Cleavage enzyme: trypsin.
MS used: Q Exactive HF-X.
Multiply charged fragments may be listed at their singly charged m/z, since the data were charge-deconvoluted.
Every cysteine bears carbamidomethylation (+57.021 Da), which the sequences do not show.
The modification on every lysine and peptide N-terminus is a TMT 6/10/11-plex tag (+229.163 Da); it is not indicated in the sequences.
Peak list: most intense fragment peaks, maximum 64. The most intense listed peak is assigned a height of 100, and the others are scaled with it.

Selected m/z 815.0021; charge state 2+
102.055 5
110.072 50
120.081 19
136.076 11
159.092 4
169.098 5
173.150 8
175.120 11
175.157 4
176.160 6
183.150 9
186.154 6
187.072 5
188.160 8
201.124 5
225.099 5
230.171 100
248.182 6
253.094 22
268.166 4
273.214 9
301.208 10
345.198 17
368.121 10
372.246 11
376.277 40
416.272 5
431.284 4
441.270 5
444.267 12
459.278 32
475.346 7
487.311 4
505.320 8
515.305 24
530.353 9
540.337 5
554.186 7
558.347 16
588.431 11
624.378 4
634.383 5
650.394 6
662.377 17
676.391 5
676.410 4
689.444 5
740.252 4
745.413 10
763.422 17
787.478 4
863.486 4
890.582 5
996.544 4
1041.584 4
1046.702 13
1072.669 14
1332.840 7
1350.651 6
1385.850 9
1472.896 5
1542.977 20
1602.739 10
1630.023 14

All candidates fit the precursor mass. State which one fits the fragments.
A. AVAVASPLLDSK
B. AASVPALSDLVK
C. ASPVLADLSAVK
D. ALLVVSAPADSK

B, which is AASVPALSDLVK. The b and y ion matches total 2 for A, 8 for B, 3 for C and 2 for D.

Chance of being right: 0.99
Fragment matches: {"cleaved tag": 230.171, "y1": 376.277, "b3": 459.278, "b4": 558.347, "b2": 372.246, "y3": 588.431, "b1": 301.208, "a1": 273.214, "a4": 530.353, "y2": 475.346, "b3-H2O": 441.270, "b4-H2O": 540.337, "a3": 431.284, "b9": 1041.584, "internal-VPA": 268.166}